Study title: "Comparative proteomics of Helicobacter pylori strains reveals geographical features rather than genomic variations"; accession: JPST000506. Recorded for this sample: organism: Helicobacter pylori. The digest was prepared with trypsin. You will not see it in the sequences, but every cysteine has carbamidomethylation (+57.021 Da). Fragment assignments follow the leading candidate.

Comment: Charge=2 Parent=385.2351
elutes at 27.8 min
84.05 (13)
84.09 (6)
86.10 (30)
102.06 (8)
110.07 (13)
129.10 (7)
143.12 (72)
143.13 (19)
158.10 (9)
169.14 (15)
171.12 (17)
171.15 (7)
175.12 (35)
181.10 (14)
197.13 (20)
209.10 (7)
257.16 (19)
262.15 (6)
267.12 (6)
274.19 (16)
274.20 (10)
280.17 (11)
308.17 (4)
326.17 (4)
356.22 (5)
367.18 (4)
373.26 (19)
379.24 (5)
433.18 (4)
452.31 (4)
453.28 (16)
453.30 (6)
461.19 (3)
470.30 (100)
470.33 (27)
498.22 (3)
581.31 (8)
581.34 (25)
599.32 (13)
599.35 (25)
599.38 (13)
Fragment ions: 175.12 y1 +R, 274.19 y2 +V, 373.26 y3 +V, 470.30 y4 +P, 599.35 y5 +E, 257.16 y2-NH3, 356.22 y3-NH3, 453.28 y4-NH3, 581.34 y5-H2O, 143.12 a2, 326.17 EPV internal
Best match: GIEPVVR (prob. 0.99)
Modified residues: none
Monoisotopic mass: 768.4494 Da
Error: +8.1 ppm
Taxon: Helicobacter pylori
Measured neutral mass: 768.456 Da
Order not fixed by the main ion series: G1-I2